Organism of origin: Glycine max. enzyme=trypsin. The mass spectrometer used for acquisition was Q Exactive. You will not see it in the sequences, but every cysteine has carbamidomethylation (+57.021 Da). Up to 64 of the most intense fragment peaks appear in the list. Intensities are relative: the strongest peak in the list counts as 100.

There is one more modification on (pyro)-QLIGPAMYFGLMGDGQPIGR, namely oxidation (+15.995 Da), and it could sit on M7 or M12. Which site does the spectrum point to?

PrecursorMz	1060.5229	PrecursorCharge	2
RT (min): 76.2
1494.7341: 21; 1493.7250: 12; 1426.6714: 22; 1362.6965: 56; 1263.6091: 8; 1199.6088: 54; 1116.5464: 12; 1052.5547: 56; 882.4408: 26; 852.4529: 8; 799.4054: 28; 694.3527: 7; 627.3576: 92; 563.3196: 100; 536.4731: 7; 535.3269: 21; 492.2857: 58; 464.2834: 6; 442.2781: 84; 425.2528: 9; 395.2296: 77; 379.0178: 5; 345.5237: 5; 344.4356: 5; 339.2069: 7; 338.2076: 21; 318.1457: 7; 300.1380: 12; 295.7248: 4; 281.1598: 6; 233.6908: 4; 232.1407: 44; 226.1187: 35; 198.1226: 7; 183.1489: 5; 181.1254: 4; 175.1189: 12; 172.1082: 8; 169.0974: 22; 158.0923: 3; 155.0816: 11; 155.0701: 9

The site is M12, and the peptide is written (pyro)-QLIGPAMYFGLM(ox)GDGQPIGR. Supporting ion data: y11+ at 1116.5464, y12+ at 1263.6091 and y13+ at 1426.6714. Fit: M12, not M7.

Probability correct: 99%
Explained peaks:
b6+	563.32
y6+	627.36
y4+	442.28
b4+	395.23
b5+	492.29
y11-CH4SO+	1052.55
y2+	232.14
internal-QP	226.12
y8+	799.41
y9-CH4SO+	882.44
internal-PA	169.10
y13+	1426.67
a6+	535.33
b3+	338.21
y14-CH4SO+ iso1	1494.73
internal-PAM	300.14
y14-CH4SO+	1493.73
y1+	175.12
y11+	1116.55
internal-GP	155.08
y4-NH3+	425.25
y12+	1263.61
b7+	694.35
internal-QP-CO	198.12
internal-GLM(ox)	318.15
a5+	464.28
y1-NH3+	158.09